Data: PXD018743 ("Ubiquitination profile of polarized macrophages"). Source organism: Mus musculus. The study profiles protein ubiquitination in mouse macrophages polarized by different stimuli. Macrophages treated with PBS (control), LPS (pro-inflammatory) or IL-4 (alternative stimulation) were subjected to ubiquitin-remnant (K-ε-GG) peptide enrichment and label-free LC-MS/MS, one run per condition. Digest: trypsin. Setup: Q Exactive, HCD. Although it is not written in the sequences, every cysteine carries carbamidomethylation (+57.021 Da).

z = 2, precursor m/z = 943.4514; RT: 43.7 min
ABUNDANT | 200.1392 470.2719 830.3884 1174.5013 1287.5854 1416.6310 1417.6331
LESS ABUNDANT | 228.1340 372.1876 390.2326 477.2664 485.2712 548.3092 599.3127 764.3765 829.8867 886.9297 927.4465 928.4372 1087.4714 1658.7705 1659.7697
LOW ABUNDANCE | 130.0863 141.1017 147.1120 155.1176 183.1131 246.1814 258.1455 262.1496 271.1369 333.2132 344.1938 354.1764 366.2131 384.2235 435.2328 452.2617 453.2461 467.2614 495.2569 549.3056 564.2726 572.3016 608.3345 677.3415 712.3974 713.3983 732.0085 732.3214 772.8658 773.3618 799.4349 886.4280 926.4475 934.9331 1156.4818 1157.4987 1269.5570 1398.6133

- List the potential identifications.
  1. NIK(gg)ELSCYSEASGSVK | 0.99

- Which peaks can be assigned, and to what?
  {"147.1120": "y1", "246.1814": "y2", "333.2132": "y3", "390.2326": "y4", "477.2664": "y5", "548.3092": "y6", "677.3415": "y7", "764.3765": "y8", "927.4465": "y9", "1087.4714": "y10", "1174.5013": "y11", "1287.5854": "y12", "1416.6310": "y13", "1658.7705": "y14", "829.8867": "y14++", "886.4280": "y15++", "228.1340": "b2", "470.2719": "b3", "599.3127": "b4", "712.3974": "b5", "799.4349": "b6", "130.0863": "y1-NH3", "1156.4818": "y11-H2O", "1398.6133": "y13-H2O", "452.2617": "b3-H2O", "453.2461": "b3-NH3", "200.1392": "a2", "934.9331": "prec-NH3++", "344.1938": "internal-K(gg)E-CO", "354.1764": "internal-K(gg)E-H2O", "372.1876": "internal-K(gg)E", "467.2614": "internal-IK(gg)E-H2O", "485.2712": "internal-IK(gg)E", "572.3016": "internal-K(gg)ELS", "830.3884": "y14++ isotope", "1417.6331": "y13 isotope", "1659.7697": "y14 isotope"}